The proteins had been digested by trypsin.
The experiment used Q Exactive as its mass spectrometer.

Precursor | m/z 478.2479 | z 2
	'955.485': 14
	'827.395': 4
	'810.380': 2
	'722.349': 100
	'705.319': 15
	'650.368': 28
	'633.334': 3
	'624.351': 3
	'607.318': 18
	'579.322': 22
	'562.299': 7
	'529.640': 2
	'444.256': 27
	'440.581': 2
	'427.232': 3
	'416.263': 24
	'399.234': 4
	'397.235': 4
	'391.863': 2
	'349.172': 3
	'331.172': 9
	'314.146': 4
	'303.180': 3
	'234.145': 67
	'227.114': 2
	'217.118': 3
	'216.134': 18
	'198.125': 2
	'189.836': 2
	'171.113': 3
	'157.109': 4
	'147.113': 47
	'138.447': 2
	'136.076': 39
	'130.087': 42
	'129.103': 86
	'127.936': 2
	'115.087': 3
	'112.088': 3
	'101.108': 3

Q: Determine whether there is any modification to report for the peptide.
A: No modification to report.

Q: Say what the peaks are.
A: 101.108 imm(K); 112.088 imm(R-NH3); 129.103 y(1)-H2O+; 130.087 y(1)-NH3+; 136.076 imm(Y); 147.113 y(1)+; 216.134 y(2)-H2O+; 217.118 y(2)-NH3+; 227.114 b(2)-NH3+; 234.145 y(2)+; 303.180 a(3)+; 314.146 b(3)-NH3+; 331.172 b(3)+; 349.172 y(3)+; 416.263 a(4)+; 427.232 b(4)-NH3+; 444.256 b(4)+; 579.322 a(5)+; 607.318 b(5)+; 705.319 b(6)-NH3+; 722.349 b(6)+; 955.485 p+

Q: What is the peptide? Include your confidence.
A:
1. RSSIYDSK, 99%

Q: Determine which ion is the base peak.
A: Peak at m/z 722.349, assigned b(6)+: the first 6 residues (RSSIYD), charge 1+.

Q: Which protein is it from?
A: Glyceraldehyde-3-phosphate dehydrogenase (gapA, A0A0B7GZA6, Treponema phagedenis), residues 303 to 310; it is shared, with other genes numbering 3.